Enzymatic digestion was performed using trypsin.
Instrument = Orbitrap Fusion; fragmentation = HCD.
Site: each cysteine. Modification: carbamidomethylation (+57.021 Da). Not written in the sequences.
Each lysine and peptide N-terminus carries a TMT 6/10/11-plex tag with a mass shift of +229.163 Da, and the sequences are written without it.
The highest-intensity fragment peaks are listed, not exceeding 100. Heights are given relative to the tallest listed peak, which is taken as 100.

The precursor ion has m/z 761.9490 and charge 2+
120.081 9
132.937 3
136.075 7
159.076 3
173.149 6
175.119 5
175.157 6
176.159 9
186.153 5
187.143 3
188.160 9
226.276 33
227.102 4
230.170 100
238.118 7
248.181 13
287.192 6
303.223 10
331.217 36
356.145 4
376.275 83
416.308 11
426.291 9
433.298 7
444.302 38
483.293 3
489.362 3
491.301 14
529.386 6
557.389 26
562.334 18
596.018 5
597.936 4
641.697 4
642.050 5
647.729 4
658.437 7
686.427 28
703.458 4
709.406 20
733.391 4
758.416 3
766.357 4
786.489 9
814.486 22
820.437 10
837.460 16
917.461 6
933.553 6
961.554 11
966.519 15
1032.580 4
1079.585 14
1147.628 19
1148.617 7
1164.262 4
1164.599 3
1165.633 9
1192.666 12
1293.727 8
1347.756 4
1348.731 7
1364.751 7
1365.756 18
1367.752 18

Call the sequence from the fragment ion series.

The precursor at m/z 761.9490, charge 2+, has a neutral mass of 1521.883 Da.

From a start of water plus a proton (19.018), the y ions read from the C-terminal end:
y1 376.275: +357.257 = K(+229.16)
y2 491.301: +115.026 = D
y3 562.334: +71.033 = A
y4 709.406: +147.072 = F
y5 837.460: +128.054 = Q
y6 966.519: +129.059 = E
y7 1079.585: +113.066 = L/I
y8 1192.666: +113.081 = L/I
MH+ exceeds the last y ion by 330.22, corresponding to T with the terminal +229.16

In the b series, reading runs from the N-terminus and begins at a proton (1.007):
b1 331.217: +330.210 = T with the terminal +229.16
b2 444.302: +113.085 = L/I
b3 557.389: +113.087 = L/I
b4 686.427: +129.038 = E
b5 814.486: +128.059 = Q
b6 961.554: +147.068 = F
b7 1032.580: +71.026 = A
Difference between MH+ less water and the last b ion: 472.30 = a gap consistent with D + K(+229.16)

For the matched peptide, TLLEQFADK, the calculated mass is 1521.881 Da. These steps cannot tell L from I.

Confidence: 99%
Matched peaks: imm F 120.08, intact tag 230.17, a1 303.22, b1 331.22, y1 376.28, a2 416.31, b2-H2O 426.29, b2 444.30, y2 491.30, a3 529.39, b3 557.39, y3 562.33, b4 686.43, y4 709.41, a5 786.49, b5 814.49, y5-NH3 820.44, y5 837.46, a6 933.55, b6 961.55, y6 966.52, b7 1032.58, y7 1079.59, b8 1147.63, y8 1192.67